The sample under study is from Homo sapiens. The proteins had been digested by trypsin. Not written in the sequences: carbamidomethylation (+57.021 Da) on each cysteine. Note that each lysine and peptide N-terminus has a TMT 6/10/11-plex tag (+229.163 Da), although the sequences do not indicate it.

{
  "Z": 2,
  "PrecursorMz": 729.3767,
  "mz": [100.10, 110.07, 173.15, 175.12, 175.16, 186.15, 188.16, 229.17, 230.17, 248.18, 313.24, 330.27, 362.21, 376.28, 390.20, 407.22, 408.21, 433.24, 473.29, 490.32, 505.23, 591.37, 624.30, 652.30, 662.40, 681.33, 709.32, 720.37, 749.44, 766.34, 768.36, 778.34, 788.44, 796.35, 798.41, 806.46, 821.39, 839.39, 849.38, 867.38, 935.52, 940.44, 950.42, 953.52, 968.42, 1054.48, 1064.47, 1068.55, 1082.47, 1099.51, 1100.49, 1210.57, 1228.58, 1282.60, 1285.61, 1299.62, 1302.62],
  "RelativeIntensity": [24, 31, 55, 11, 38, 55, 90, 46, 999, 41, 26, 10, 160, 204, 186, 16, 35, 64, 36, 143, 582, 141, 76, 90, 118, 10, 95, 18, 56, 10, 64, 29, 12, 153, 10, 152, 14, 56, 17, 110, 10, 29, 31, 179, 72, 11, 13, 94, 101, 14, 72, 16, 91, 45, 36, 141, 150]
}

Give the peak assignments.
230.17  intact tag
362.21  a1
376.28  y1
390.20  b1
473.29  y2-NH3
490.32  y2
505.23  b2
591.37  y3
624.30  a3
652.30  b3
662.40  y4
709.32  b4
720.37  prec-H2O 2+
749.44  y5
768.36  a5
778.34  b5-H2O
788.44  y6-H2O
796.35  b5
806.46  y6
839.39  a6
849.38  b6-H2O
867.38  b6
935.52  y7-H2O
940.44  a7
950.42  b7-H2O
953.52  y7
968.42  b7
1054.48  a8
1064.47  b8-H2O
1068.55  y8
1082.47  b8

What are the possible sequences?
CDFGSATNK
Estimated confidence: very strong, 99%
Competing matches: none

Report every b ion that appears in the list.
b1, b2, b3, b4, b5, b6, b7 and b8.

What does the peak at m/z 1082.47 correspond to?
The peak at m/z 1082.47 comes from b8, that is, the first 8 residues (CDFGSATN), charge 1+.